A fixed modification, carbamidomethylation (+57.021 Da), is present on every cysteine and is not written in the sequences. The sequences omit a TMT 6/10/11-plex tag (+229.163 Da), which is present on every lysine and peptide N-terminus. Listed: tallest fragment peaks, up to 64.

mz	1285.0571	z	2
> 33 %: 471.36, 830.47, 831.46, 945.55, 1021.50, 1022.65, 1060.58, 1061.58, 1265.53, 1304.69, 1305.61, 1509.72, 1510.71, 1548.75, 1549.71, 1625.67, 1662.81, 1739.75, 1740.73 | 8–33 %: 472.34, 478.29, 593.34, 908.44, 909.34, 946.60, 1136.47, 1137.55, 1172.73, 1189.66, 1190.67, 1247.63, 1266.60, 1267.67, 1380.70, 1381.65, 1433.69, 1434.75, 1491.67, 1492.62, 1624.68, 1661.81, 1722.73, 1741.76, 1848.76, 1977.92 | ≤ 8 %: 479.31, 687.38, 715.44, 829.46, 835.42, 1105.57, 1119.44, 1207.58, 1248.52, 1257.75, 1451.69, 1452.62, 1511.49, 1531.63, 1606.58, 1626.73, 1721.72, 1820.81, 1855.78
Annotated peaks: 1021.50 = y8; 830.47 = b5; 1060.58 = b7; 1548.75 = b11; 1022.65 = y8 M+1; 1739.75 = y14; 1304.69 = b9; 1061.58 = b7 M+1; 945.55 = b6; 1509.72 = y12; 831.46 = b5 M+1; 1265.53 = y10; 471.36 = b2; 1624.68 = y13; 1266.60 = y10 M+1; 946.60 = b6 M+1; 1661.81 = b12; 1380.70 = y11; 908.44 = y7; 478.29 = y4; 1492.62 = y12-NH3; 1491.67 = y12-H2O; 1136.47 = y9; 593.34 = y5; 1434.75 = b10 M+1; 1381.65 = y11 M+1; 1433.69 = b10; 1247.63 = y10-H2O; 909.34 = y7 M+1; 1722.73 = y14-NH3; 1172.73 = b8-NH3; 1189.66 = b8; 472.34 = b2 M+1; 1531.63 = b11-NH3; 479.31 = y4 M+1; 1119.44 = y9-NH3; 715.44 = b4; 1606.58 = y13-H2O; 1721.72 = y14-H2O; 687.38 = a4
Peptide call: IQPFDDDEDEDIWEDSDTR
Assignment confidence: 99%
Bond coverage: 12 of 18; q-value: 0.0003; From protein: Serine/threonine-protein phosphatase 6 regulatory subunit 2 (PPP6R2, O75170); Precursor neutral mass: 2568.100 Da; Order taken from the database: I1-Q2, P3-F4, W13-E14, S16-R19

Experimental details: Sample species: Homo sapiens. Recorded for this sample: run type: fraction series; strain: Jurkat; material: cells; health: T-cell acute lymphoblastic leukemia cell line; time: 4 hours; tmt channels: vehicle (DMSO) x3, ALV1 1 µM, ALV2 1 µM; fraction: 13. Proteins were digested with trypsin. Instrument = Orbitrap Fusion Lumos; fragmentation = CID. The fragment scans are low resolution (about ±0.5 m/z).